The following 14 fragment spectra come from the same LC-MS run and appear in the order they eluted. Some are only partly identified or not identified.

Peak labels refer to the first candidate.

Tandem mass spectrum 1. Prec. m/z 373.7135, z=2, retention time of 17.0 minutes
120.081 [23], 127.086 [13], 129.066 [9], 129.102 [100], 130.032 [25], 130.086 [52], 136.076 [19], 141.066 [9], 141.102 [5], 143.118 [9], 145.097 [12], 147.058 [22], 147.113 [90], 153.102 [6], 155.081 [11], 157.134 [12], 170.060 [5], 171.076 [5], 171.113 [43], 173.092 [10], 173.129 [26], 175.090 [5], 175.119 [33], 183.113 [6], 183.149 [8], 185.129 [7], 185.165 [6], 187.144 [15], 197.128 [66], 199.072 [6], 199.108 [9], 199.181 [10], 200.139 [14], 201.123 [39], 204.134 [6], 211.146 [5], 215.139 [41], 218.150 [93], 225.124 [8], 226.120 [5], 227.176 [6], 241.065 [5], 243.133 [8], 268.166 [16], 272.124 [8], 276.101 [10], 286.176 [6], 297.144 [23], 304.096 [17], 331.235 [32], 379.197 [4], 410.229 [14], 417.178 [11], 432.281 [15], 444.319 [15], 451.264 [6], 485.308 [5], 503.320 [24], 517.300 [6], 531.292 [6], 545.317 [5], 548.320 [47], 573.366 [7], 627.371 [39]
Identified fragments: no assignments
Top candidate: no peptide assigned
Measured neutral mass: 745.412 Da

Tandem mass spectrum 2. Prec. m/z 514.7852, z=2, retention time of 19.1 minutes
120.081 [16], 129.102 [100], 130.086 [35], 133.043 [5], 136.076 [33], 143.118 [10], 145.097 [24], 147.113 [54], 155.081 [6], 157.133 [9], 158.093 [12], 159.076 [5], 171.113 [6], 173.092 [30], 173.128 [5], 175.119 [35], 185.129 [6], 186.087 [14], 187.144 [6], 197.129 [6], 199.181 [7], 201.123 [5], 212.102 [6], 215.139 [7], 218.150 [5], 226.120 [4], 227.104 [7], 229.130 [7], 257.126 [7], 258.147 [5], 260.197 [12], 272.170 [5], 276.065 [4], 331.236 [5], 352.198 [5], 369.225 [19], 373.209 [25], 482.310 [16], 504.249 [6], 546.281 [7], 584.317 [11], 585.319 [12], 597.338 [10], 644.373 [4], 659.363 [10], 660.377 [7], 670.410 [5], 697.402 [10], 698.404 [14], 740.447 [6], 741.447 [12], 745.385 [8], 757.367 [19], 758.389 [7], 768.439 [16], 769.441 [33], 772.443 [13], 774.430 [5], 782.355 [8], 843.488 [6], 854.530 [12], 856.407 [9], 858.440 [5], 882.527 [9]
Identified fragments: 175.12 y1 +R | 546.28 y4 +AYH | 659.36 y5 +L | 772.44 y6 +L | 843.49 y7 +A | 186.09 b2 +NA | 257.13 b3 +A | 352.20 b4-H2O | 158.09 a2 | 229.13 a3 | 136.08 immonium Y
Top candidate: NAALLAYHR, probability 80%; else something else, probability 20%
Measured neutral mass: 1027.556 Da

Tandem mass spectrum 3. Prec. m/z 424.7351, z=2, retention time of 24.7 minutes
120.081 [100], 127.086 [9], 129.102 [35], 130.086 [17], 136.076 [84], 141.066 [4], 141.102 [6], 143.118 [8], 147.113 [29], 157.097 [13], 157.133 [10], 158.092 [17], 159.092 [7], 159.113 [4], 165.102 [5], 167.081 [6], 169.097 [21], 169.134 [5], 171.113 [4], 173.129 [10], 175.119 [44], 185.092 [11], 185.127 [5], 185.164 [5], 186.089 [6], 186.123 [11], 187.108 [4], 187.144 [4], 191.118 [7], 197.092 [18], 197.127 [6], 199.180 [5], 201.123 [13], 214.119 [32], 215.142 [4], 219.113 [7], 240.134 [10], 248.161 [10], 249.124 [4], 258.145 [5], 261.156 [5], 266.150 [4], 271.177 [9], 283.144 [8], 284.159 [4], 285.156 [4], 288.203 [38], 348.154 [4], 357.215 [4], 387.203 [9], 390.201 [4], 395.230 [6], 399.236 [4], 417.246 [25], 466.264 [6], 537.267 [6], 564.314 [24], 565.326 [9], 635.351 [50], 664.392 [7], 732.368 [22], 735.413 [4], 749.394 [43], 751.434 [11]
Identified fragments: 175.12 y1 +R | 288.20 y2 +L | 564.31 y4 +EF | 635.35 y5 +A | 749.39 y6 +N | 214.12 b2 +VN | 285.16 b3 +A | 158.09 y1-NH3 | 271.18 y2-NH3 | 732.37 y6-NH3 | 197.09 b2-NH3 | 186.12 a2 | 186.09 NA internal | 348.15 AEF internal | 390.20 EFL internal | 120.08 immonium F
Top candidate: VNAEFLR, probability 55%; else VNAFELR, probability 20%; else something else, probability 25%
Two adjacent residues could be the other way round.
Measured neutral mass: 847.456 Da

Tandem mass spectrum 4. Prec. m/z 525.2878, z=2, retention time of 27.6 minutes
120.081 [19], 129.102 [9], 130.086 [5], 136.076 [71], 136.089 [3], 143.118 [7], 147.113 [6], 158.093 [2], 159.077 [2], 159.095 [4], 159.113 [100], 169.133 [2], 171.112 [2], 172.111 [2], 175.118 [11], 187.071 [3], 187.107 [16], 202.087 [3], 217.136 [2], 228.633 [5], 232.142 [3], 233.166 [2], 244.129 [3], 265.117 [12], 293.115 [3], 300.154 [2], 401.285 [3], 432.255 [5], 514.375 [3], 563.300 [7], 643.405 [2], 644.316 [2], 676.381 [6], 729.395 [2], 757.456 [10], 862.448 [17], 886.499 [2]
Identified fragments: 175.12 y1 +R | 401.29 y3 +LL | 514.38 y4 +L | 643.41 y5 +E | 757.46 y6 +N | 886.50 y7 +E | 293.12 b2 +YE | 158.09 y1-NH3 | 265.12 a2 | 136.08 immonium Y
Top candidate: YENELLLR, probability 85%; else something else, probability 15%
Mods: none
Error: +5.5 ppm
Backbone bonds with an ion: 6 of 7
Measured neutral mass: 1048.561 Da
Another precursor seems to contribute: SVGEIMSIGR (2+, m/z 524.78): 187.11 b2 | 232.14 y2 | 244.13 b3 | 432.26 y4 | 563.30 y5 | 676.38 y6 | 862.45 y8

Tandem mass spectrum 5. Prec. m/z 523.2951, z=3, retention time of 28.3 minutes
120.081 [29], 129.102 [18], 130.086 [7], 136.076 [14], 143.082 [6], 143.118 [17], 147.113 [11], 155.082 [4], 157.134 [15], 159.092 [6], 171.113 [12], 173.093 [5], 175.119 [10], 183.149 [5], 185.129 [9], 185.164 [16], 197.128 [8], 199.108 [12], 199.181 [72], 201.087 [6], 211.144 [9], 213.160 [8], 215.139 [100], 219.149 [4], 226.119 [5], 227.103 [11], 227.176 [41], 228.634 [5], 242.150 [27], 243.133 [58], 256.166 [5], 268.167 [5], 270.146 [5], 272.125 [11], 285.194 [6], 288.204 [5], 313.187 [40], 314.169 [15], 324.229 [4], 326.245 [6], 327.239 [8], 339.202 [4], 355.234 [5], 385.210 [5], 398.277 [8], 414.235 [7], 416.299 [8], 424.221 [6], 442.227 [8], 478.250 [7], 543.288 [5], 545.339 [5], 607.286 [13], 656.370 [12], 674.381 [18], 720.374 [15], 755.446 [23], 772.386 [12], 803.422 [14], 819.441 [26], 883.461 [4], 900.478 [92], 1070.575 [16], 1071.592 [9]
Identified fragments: no assignments
Top candidate: no peptide assigned
Measured neutral mass: 1566.863 Da

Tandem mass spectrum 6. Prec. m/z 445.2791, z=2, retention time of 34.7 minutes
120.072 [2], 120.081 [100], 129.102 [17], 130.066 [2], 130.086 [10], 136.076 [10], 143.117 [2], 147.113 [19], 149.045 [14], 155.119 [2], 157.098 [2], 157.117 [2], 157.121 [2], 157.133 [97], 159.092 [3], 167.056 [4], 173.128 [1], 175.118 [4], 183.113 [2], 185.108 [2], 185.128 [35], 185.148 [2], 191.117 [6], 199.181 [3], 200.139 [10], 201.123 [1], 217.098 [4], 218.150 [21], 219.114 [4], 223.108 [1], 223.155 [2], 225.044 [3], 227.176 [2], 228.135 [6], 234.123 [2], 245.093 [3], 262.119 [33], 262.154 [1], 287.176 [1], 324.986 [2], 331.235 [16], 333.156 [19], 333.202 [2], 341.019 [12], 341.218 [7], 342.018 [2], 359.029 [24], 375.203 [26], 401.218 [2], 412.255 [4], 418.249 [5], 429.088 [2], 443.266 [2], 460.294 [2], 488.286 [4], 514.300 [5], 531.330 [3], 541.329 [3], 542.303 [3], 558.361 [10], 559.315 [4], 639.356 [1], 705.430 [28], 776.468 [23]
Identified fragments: 147.11 y1 +K | 218.15 y2 +A | 331.24 y3 +L | 558.36 y5 +NL | 705.43 y6 +F | 776.47 y7 +A | 185.13 b2 +LA | 129.10 y1-H2O | 130.09 y1-NH3 | 200.14 y2-H2O | 201.12 y2-NH3 | 541.33 y5-NH3 | 542.30 b5-NH3 | 157.13 a2 | 191.12 AF-CO internal | 199.18 LL-CO internal | 219.11 AF internal | 227.18 LL internal | 228.14 NL internal | 234.12 FN-CO internal | 262.12 FN internal | 333.16 AFN internal | 341.22 NLL internal | 375.20 FNL internal | 412.26 NLLA internal | 488.29 FNLL internal | 120.08 immonium F
Top candidate: LAFNLLAK, probability 90%
Mods: none
Error: +0.4 ppm
Backbone bonds with an ion: 6 of 7
Measured neutral mass: 888.544 Da

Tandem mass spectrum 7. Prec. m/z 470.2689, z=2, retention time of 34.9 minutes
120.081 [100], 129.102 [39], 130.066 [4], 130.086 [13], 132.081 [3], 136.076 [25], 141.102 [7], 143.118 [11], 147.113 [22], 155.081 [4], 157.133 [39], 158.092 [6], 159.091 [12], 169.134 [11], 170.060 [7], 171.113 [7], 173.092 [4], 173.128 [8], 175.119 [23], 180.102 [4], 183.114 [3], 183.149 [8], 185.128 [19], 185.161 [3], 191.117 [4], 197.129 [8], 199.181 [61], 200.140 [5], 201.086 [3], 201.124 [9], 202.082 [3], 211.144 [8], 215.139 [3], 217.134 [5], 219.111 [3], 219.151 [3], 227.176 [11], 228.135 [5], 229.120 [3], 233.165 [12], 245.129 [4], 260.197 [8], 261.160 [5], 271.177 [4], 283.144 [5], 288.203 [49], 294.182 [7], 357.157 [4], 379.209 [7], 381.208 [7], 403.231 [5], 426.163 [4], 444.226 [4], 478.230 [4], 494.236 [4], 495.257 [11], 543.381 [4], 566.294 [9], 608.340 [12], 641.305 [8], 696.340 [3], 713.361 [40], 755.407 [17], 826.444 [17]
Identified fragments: 147.11 y1 +K | 294.18 y2 +F | 381.21 y3 +S | 495.26 y4 +N | 608.34 y5 +L | 755.41 y6 +F | 826.44 y7 +A | 185.13 b2 +LA | 129.10 y1-H2O | 130.09 y1-NH3 | 478.23 y4-NH3 | 157.13 a2 | 120.08 immonium F
Top candidate: LAFLNSFK, probability 99%
Mods: none
Error: +0.7 ppm
Backbone bonds with an ion: 7 of 7
Measured neutral mass: 938.523 Da

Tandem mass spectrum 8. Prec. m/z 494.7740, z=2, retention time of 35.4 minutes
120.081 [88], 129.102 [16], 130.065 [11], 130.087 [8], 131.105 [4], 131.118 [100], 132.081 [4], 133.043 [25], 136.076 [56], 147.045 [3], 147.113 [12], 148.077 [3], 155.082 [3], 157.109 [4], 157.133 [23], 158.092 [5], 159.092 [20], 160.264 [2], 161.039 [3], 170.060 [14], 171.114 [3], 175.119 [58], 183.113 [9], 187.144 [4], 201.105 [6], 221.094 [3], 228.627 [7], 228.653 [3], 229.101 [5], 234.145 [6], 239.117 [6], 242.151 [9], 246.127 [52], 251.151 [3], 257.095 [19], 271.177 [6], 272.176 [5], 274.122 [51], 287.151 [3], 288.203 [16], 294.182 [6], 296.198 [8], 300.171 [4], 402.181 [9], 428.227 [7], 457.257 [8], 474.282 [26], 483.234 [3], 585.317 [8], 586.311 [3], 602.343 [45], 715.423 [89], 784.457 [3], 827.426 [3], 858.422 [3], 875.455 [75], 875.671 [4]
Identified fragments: 175.12 y1 +R | 288.20 y2 +L | 474.28 y3 +W | 602.34 y4 +Q | 715.42 y5 +L | 875.46 y6 +C[+57.0215] | 274.12 b2 +IC[+57.0215] | 157.11 y1-H2O | 158.09 y1-NH3 | 271.18 y2-NH3 | 457.26 y3-NH3 | 585.32 y4-NH3 | 858.42 y6-NH3 | 246.13 a2 | 242.15 LQ internal | 272.18 WL-CO internal | 300.17 WL internal | 402.18 C[+57.0215]LQ internal | 428.23 LQW internal | 133.04 immonium C(cam) | 159.09 immonium W
Top candidate: IC[+57.0215]LQWLR, probability 99%
Mods: carbamidomethylation on C2
Error: +1.1 ppm
Backbone bonds with an ion: 6 of 6
Measured neutral mass: 987.533 Da

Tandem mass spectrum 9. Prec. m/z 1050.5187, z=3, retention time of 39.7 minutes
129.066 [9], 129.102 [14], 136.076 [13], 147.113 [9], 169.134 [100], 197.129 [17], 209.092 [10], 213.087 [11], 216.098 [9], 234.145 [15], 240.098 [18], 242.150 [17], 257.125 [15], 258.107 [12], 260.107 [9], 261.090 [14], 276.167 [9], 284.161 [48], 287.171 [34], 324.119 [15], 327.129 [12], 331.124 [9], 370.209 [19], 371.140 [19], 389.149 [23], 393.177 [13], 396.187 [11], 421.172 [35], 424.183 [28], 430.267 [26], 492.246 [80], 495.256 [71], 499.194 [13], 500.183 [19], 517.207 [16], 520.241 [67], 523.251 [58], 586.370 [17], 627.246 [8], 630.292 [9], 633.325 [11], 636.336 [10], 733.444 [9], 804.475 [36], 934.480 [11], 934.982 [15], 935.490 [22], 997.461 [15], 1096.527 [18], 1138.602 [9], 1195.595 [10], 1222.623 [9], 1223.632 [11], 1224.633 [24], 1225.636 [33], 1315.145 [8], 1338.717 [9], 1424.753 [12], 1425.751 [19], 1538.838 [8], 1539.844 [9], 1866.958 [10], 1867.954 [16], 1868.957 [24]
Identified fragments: no assignments
Top candidate: no peptide assigned
Measured neutral mass: 3148.534 Da

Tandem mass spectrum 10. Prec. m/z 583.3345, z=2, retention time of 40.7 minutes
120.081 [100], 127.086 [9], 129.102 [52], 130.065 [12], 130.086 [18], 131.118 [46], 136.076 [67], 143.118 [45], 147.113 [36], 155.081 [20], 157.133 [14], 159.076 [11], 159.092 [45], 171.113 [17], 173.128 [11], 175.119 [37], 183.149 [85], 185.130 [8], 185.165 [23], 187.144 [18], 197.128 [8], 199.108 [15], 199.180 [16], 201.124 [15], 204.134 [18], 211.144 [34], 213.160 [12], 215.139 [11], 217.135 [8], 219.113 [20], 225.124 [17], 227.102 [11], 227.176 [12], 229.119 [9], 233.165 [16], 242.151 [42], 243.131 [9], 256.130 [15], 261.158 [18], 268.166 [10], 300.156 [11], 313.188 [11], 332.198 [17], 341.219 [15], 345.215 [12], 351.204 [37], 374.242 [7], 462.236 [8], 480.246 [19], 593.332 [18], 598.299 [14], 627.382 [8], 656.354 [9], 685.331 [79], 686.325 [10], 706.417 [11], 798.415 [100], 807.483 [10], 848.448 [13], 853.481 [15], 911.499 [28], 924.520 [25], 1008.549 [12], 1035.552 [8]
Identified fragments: no assignments
Top candidate: no reliable match
Measured neutral mass: 1164.654 Da
Part of the spectrum fits: TGPILSFFER (2+, m/z 583.81): 159.08 b2 | 175.12 y1 | 256.13 b3 | 598.30 y4 | 685.33 y5 | 798.42 y6 | 911.50 y7 | 1008.55 y8

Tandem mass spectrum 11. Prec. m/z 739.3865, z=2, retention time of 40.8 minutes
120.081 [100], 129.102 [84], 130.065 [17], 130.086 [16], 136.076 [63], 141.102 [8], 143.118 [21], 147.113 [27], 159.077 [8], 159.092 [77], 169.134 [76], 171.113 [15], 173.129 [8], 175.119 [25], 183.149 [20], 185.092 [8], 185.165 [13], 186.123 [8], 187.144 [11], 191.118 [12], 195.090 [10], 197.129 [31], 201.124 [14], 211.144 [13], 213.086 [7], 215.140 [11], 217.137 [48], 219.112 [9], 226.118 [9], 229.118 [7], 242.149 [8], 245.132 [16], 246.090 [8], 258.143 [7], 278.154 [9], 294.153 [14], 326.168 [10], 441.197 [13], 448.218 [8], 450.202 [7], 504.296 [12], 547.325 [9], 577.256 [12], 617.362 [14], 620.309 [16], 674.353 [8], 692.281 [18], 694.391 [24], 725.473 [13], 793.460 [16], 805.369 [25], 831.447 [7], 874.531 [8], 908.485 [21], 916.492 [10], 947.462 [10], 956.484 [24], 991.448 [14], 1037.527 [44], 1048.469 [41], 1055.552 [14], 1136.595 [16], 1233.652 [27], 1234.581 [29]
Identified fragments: no assignments
Top candidate: unassigned
Measured neutral mass: 1476.758 Da

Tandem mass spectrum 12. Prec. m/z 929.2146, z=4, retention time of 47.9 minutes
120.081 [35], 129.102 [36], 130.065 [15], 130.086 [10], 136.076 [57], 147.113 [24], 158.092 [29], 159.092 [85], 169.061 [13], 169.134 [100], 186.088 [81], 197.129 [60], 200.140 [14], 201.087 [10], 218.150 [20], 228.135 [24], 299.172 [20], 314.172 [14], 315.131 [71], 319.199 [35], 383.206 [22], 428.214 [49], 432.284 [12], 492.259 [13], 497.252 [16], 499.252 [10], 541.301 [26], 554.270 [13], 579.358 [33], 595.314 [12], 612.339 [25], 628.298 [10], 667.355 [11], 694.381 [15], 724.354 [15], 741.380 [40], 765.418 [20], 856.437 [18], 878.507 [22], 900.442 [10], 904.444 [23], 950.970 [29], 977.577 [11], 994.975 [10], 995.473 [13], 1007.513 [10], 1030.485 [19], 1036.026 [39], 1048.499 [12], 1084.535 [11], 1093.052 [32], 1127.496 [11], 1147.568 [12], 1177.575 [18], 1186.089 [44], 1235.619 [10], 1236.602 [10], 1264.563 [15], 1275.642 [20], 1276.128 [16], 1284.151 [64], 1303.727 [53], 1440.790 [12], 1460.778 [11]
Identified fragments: no assignments
Top candidate: none found
Measured neutral mass: 3712.829 Da

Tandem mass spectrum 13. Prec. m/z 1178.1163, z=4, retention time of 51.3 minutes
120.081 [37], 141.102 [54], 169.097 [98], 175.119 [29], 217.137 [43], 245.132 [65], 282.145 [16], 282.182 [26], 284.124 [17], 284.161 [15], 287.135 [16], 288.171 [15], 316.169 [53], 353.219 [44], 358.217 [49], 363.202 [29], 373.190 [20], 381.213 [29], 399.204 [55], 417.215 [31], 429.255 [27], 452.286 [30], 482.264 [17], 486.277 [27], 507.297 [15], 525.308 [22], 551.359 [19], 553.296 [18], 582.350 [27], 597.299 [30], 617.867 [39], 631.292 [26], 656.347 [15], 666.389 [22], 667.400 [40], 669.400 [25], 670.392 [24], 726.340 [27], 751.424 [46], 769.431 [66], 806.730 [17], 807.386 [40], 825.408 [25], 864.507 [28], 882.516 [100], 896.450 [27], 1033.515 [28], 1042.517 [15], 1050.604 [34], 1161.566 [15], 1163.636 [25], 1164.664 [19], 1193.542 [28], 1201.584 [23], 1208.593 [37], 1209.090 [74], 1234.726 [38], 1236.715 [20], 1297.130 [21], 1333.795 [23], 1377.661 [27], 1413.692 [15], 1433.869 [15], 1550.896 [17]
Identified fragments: no assignments
Top candidate: no peptide assigned
Measured neutral mass: 4708.436 Da

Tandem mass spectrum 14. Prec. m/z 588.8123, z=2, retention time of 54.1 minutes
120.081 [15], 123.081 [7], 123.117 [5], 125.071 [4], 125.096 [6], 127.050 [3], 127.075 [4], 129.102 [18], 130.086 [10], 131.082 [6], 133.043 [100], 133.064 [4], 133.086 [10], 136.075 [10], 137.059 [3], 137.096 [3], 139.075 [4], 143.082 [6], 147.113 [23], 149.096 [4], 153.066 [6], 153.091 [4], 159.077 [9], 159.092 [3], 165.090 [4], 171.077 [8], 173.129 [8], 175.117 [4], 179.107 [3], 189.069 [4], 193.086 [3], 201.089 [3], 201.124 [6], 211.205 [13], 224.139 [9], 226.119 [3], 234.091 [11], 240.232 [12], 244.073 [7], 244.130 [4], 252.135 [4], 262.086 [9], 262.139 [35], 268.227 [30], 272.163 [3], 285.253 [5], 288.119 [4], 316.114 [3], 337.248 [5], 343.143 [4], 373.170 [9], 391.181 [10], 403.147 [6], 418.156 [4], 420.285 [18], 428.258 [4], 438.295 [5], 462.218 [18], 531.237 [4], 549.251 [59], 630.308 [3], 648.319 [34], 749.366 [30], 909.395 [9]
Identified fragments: no assignments
Top candidate: no peptide assigned
Measured neutral mass: 1175.610 Da

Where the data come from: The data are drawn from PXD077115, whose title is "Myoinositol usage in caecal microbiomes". The sample under study is from Gallus gallus. The study asks how gut bacteria of laying hens use myo-inositol, using anaerobic enrichment cultures from ileal and caecal digesta of three hens grown in minimal medium without myo-inositol, with unlabelled myo-inositol or with 13C-labelled myo-inositol. Cultures were sampled over a 36 h time course for metaproteomics with protein stable-isotope probing and 13C-NMR metabolomics. Proteolysis: trypsin. These are HCD spectra acquired on Q Exactive HF.